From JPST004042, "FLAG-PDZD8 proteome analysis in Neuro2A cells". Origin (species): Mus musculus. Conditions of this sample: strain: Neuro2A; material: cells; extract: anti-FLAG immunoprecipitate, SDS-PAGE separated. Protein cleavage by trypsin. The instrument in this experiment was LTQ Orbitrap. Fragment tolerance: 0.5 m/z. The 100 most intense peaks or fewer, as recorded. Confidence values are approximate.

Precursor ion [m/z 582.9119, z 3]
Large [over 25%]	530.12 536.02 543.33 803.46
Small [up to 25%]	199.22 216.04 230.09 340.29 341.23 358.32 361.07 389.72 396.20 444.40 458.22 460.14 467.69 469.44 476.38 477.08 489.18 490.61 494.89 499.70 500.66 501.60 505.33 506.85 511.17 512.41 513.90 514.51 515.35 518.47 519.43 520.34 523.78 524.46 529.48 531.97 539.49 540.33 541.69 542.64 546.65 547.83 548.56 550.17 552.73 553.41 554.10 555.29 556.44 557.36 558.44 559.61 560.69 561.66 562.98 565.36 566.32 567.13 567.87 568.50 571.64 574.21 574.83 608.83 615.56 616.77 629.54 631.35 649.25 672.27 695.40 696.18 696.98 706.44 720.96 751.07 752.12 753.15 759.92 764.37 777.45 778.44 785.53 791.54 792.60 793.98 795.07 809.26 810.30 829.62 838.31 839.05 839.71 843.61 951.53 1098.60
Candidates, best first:
1) AASQC[Carbamidomethyl]MFC[Carbamidomethyl]AYVC[Propionamide]HK (confidence 40%)
Peak assignments: 557.36 = y4+ | 615.56 = y9++ | 695.40 = y10++ | 506.85 = y11+++ | 536.02 = y12+++ | 559.61 = y13+++ | 518.47 = b5+ | 514.51 = b9++ | 793.98 = y12-H2O++ | 519.43 = b5+ 13C | 558.44 = y4+ 13C